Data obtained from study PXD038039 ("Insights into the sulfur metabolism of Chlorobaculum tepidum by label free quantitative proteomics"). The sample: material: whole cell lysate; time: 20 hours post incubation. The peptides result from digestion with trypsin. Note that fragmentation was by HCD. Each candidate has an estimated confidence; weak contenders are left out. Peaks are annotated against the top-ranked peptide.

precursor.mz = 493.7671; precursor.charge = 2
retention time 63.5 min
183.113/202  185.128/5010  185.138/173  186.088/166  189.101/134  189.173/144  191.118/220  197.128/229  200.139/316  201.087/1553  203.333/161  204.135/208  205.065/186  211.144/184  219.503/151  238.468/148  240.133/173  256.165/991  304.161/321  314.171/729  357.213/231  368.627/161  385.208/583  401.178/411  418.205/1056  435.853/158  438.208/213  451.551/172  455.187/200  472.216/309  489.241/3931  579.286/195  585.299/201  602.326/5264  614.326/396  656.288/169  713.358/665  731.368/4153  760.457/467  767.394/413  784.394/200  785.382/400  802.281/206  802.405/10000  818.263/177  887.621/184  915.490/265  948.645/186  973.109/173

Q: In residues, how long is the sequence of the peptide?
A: The peptide is 9 residues long.

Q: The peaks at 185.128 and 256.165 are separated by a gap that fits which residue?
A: Observed 71.037, residue mass 71.037, matched to alanine (A).

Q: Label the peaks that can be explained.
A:
- y2, 304.161
- y3, 418.205
- y4, 489.241
- y5, 602.326
- y6, 731.368
- y7, 802.405
- y8, 915.490
- b2, 185.128
- b3, 256.165
- b4, 385.208
- y3-NH3, 401.178
- y4-NH3, 472.216
- y5-NH3, 585.299
- y6-H2O, 713.358
- y7-H2O, 784.394
- y7-NH3, 785.382
- a4, 357.213
- int AN, 186.088
- int AE, 201.087
- int LAE, 314.171

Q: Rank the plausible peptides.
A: ALAEIANER
Confidence: near certain

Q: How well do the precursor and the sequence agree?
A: Compared with the calculated m/z (493.7669), the error amounts to +0.4 ppm.